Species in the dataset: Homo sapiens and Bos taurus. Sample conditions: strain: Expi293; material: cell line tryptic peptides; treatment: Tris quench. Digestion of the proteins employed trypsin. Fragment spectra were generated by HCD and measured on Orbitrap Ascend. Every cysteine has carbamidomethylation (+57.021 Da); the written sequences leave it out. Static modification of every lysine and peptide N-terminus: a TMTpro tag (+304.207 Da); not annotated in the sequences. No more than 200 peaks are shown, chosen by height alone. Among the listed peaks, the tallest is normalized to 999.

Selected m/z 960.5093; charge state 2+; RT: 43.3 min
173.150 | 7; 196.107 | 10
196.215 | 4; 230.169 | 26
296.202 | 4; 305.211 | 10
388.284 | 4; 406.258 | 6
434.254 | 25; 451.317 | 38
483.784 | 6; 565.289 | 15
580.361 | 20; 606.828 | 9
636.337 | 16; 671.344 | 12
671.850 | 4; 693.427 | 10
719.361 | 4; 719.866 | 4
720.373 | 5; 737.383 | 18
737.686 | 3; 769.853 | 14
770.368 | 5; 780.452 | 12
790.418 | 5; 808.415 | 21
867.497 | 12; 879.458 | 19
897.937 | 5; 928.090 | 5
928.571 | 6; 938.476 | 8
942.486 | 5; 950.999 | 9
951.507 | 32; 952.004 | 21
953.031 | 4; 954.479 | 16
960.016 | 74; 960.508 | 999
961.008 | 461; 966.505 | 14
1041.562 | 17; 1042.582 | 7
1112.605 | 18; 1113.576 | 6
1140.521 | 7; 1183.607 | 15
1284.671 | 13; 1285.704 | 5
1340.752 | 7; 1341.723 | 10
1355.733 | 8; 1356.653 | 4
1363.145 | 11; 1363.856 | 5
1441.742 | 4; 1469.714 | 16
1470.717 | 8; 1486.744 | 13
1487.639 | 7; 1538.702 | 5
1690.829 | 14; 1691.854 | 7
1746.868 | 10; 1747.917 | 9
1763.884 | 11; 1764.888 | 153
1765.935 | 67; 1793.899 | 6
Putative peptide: EMATAASSSSLEK
Certainty: very strong
Not ruled out: n/a
Share of listed intensity explained: 74%
Cleavage: one end was not made by the enzyme
Order not shown by the fragments: S9-L11
Fragment ions: p++ at 960.51, p++ iso1 at 961.01, y1 at 451.32, p-H2O++ at 951.51, b1 at 434.25, b5 at 808.42, p-H2O++ iso1 at 952.00, y2 at 580.36, b6 at 879.46, b4 at 737.38, y8 at 1112.61, y7 at 1041.56, b12 at 1469.71, b3 at 636.34, b2 at 565.29, b7 at 966.51, y12 at 1486.74, y10 at 1284.67, y5 at 867.50, intact tag at 305.21, y11 at 1355.73, b12 iso1 at 1470.72, a1 at 406.26, b5-H2O at 790.42, b4-H2O at 719.36